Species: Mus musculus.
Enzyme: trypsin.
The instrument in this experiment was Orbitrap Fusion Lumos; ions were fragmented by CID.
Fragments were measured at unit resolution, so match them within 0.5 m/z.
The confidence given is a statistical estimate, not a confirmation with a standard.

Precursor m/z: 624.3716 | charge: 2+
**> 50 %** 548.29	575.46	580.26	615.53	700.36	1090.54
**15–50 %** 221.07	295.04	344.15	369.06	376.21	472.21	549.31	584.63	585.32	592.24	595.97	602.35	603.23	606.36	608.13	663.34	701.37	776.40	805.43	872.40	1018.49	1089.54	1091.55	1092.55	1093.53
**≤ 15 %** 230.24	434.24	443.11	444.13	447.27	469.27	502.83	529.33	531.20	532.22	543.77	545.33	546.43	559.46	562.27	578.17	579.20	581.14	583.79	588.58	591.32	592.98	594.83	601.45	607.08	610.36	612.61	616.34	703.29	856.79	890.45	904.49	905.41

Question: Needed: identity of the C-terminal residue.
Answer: Lysine, symbol K.

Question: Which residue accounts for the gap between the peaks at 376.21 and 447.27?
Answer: A difference of 71.06 is observed; it matches alanine (A), residue mass 71.04.

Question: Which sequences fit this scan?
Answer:
1. (+229.16)-NQLDTAK(+229.16) 0.99

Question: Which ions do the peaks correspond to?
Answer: 376.21 y1, 447.27 y2, 548.29 y3, 663.34 y4, 776.40 y5, 904.49 y6, 344.15 b1, 472.21 b2, 585.32 b3, 700.36 b4, 872.40 b6, 531.20 y3-NH3, 444.13 a2, 615.53 prec-H2O^2+, 549.31 y3 iso1, 701.37 b4 iso1, 905.41 y6 iso1

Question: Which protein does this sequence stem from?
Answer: ATP-binding cassette sub-family A member 2 (Abca2, P41234), residues 288 to 294.

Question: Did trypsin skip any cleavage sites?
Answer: None.